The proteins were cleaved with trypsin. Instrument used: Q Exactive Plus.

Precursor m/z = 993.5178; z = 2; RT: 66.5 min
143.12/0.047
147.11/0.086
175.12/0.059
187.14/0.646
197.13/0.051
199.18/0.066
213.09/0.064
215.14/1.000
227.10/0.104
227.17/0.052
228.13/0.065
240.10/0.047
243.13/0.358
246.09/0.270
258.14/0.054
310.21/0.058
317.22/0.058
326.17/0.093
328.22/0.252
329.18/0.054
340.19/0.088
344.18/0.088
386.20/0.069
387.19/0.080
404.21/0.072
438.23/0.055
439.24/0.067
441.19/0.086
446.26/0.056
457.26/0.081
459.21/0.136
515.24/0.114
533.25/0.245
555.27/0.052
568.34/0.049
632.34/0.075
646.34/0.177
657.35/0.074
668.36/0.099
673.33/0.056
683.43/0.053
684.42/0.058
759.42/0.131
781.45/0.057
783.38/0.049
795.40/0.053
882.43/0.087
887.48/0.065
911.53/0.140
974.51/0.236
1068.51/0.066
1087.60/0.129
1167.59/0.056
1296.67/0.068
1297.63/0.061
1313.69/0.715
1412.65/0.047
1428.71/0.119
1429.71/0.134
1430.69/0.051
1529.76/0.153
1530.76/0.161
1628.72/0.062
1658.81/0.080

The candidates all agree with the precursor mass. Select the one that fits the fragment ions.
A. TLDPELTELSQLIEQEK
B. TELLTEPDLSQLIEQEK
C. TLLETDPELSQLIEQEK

TLLETDPELSQLIEQEK, listed as C. Count of matched b and y ions: 9 for A, 12 for B and 17 for C.

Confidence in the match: 99%
Peaks accounted for:
y(1) 147.11
a(2) 187.14
b(2)-H2O 197.13
int LL-CO 199.18
int DP 213.09
b(2) 215.14
int PE 227.10
int LL 227.17
int LE 243.13
y(2)-H2O 258.14
b(3)-H2O 310.21
int LET-H2O 326.17
b(3) 328.22
int LSQ 329.18
int PEL 340.19
int LET 344.18
y(3)-H2O 386.20
y(3)-NH3 387.19
y(3) 404.21
b(4) 457.26
int LETD 459.21
y(4)-H2O 515.24
y(4) 533.25
int PELSQ 555.27
y(5) 646.34
y(11)++ 657.35
int PELSQL 668.36
b(6) 673.33
y(6) 759.42
y(7) 887.48
y(8) 974.51
y(9) 1087.60
y(11)-NH3 1296.67
y(11) 1313.69
y(12) 1428.71
y(12) 13C 1429.71
y(13) 1529.76
y(13) 13C 1530.76
y(14) 1658.81